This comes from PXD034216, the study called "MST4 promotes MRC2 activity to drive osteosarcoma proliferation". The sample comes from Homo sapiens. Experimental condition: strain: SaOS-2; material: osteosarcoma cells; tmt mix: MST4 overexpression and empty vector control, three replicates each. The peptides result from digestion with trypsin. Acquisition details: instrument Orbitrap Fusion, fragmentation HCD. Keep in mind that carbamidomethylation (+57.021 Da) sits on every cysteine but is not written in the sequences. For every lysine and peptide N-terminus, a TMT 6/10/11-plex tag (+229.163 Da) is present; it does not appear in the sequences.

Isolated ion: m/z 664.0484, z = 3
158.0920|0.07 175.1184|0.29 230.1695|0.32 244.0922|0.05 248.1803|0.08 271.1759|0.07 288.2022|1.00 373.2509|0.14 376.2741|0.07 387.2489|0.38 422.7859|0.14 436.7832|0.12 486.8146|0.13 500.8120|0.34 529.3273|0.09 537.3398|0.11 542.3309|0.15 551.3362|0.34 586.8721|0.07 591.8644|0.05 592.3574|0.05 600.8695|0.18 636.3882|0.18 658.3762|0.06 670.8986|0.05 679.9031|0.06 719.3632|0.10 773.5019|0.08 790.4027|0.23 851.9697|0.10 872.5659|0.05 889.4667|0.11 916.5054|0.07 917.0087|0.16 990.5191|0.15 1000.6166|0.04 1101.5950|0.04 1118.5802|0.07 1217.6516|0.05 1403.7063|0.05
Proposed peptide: KGEVQTVASTQDLR
Reliability: 0.99
Lower-ranked matches: -
Modifications: only the fixed ones | Chemical formula: C79[13C]8H150N22[15N]2O28 | Theoretical neutral mass: 1989.1260 Da | Mass error: -1.3 ppm | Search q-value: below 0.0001 | Protein: Zinc finger and BTB domain-containing protein 11 (ZBTB11, O95625) | Position in protein: 321-334 | Organism: Homo sapiens
Peak labels:
158.0920|0.07[y1-17] 175.1184|0.29[y1] 230.1695|0.32[whole tag] 244.0922|0.05[internal QD] 248.1803|0.08[?] 271.1759|0.07[y2-17] 288.2022|1.00[y2] 373.2509|0.14[?] 376.2741|0.07[?] 387.2489|0.38[b3^2] 422.7859|0.14[?] 436.7832|0.12[b4^2] 486.8146|0.13[?] 500.8120|0.34[b5^2] 529.3273|0.09[?] 537.3398|0.11[?] 542.3309|0.15[b6-18^2] 551.3362|0.34[b6^2] 586.8721|0.07[?] 591.8644|0.05[b7-18^2] 592.3574|0.05[b7-17^2] 600.8695|0.18[b7^2] 636.3882|0.18[b8^2] 658.3762|0.06[parent-17^3] 670.8986|0.05[b9-18^2] 679.9031|0.06[b9^2] 719.3632|0.10[y6] 773.5019|0.08[?] 790.4027|0.23[y7] 851.9697|0.10[b12^2] 872.5659|0.05[b4] 889.4667|0.11[y8] 916.5054|0.07[?] 917.0087|0.16[?] 990.5191|0.15[y9] 1000.6166|0.04[b5] 1101.5950|0.04[?] 1118.5802|0.07[y10] 1217.6516|0.05[y11] 1403.7063|0.05[y13]